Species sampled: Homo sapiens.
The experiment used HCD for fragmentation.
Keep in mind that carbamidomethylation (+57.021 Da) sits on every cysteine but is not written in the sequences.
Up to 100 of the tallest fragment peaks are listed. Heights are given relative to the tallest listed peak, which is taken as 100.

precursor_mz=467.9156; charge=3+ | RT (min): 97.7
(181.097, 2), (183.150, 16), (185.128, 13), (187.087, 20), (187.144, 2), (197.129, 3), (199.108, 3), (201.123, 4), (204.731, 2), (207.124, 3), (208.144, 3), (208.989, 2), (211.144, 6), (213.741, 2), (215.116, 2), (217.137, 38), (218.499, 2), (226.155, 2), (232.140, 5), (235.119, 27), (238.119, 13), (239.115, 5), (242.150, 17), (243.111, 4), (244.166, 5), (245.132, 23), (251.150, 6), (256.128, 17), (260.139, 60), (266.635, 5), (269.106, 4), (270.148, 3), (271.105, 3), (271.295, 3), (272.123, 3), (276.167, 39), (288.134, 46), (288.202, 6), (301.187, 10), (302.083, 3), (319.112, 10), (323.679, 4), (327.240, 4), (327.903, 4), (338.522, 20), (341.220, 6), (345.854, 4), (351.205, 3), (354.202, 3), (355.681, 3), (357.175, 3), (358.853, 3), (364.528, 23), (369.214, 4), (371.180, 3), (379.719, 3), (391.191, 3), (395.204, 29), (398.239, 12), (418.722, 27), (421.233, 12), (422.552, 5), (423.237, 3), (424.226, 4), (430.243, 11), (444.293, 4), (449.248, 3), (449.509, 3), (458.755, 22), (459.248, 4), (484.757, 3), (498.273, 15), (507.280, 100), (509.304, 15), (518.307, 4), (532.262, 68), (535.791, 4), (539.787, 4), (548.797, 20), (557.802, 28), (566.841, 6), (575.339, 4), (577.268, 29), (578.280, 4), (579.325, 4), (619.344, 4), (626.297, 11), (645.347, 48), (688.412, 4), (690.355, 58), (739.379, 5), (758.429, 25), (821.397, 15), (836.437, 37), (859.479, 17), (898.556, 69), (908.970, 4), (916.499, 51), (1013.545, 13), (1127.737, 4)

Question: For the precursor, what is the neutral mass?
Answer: Neutral mass = 3 × (m/z − 1.00728) = 1400.725 Da.

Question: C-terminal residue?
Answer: Arginine (R)

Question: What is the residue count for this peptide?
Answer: Number of residues: 12.

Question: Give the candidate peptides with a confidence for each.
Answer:
- TWTPGTLLHYGR (0.99)

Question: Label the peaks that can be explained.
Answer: 232.140 [y2]; 395.204 [y3]; 532.262 [y4]; 266.635 [y4²⁺]; 645.347 [y5]; 758.429 [y6]; 379.719 [y6²⁺]; 859.479 [y7]; 430.243 [y7²⁺]; 916.499 [y8]; 458.755 [y8²⁺]; 1013.545 [y9]; 507.280 [y9²⁺]; 338.522 [y9³⁺]; 557.802 [y10²⁺]; 288.134 [b2]; 215.116 [y2-NH3]; 421.233 [y7-H2O²⁺]; 498.273 [y9-H2O²⁺]; 548.797 [y10-H2O²⁺]; 626.297 [b6-H2O]; 739.379 [b7-H2O]; 260.139 [a2]; 181.097 [internal TP-H2O]; 199.108 [internal TP]; 238.119 [internal TPG-H2O]; 251.150 [internal LH]; 256.128 [internal TPG]; 357.175 [internal TPGT]; 369.214 [internal PGTL]